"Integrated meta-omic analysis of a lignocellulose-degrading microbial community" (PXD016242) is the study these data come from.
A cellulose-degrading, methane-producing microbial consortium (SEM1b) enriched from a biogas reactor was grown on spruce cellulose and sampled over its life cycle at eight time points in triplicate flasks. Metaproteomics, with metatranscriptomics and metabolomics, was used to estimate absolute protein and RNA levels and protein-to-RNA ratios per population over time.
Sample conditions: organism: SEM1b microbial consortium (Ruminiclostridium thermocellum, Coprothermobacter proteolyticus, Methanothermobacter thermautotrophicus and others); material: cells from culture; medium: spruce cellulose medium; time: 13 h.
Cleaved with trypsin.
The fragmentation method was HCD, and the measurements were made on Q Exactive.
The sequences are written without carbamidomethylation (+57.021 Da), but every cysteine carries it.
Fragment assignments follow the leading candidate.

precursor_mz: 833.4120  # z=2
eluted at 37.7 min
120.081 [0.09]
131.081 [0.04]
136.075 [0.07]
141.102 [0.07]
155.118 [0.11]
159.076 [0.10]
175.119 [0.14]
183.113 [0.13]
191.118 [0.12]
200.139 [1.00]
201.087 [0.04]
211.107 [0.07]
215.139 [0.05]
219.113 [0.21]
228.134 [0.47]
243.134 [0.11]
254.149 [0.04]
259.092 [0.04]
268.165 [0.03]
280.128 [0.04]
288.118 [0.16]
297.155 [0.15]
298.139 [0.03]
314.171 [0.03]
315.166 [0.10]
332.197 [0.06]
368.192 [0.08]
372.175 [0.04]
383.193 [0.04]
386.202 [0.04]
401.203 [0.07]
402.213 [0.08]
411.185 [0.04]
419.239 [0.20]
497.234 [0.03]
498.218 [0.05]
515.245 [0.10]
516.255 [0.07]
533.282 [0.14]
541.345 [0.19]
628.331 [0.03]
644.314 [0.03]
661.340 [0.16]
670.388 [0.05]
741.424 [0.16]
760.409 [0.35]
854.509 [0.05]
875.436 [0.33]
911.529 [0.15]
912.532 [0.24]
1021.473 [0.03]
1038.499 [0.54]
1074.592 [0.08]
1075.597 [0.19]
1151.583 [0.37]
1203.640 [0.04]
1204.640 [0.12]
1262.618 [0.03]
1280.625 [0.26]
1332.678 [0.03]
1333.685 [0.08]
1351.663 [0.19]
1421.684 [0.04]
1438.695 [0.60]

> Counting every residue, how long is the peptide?
14 residues long.

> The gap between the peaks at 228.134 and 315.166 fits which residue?
A residue mass of 87.032, that of serine (S), matches the observed gap of 87.032.

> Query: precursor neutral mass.
1664.809 Da [(m/z − 1.00728) × 2].

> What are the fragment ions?
175.119 -> y1 +R; 419.239 -> y3 +PF; 533.282 -> y4 +N; 661.340 -> y5 +Q; 760.409 -> y6 +V; 875.436 -> y7 +D; 1038.499 -> y8 +Y; 1151.583 -> y9 +L; 1280.625 -> y10 +E; 1351.663 -> y11 +A; 1438.695 -> y12 +S; 228.134 -> b2 +NI; 315.166 -> b3 +S; 386.202 -> b4 +A; 515.245 -> b5 +E; 628.331 -> b6 +L; 402.213 -> y3-NH3; 516.255 -> y4-NH3; 644.314 -> y5-NH3; 1021.473 -> y8-NH3; 1262.618 -> y10-H2O; 211.107 -> b2-NH3; 297.155 -> b3-H2O; 298.139 -> b3-NH3; 368.192 -> b4-H2O; 497.234 -> b5-H2O; 498.218 -> b5-NH3; 200.139 -> a2; 131.081 -> int. SA-CO; 159.076 -> int. SA; 201.087 -> int. AE; 215.139 -> int. EL-CO; 243.134 -> int. EL; 288.118 -> int. SAE; 314.171 -> int. AEL; 401.203 -> int. ISAE; 120.081 -> Imm-F; 136.075 -> Imm-Y

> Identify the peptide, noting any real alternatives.
NISAELYDVQNPFR - 0.99
Likely co-fragmented peptide: AFLEEYGIAEPAVVR/2 at m/z 832.44, with 219.113 -> b2; 332.197 -> b3; 541.345 -> y5; 670.388 -> y6; 741.424 -> y7; 854.509 -> y8; 911.529 -> y9; 1074.592 -> y10; 1203.640 -> y11; 1332.678 -> y12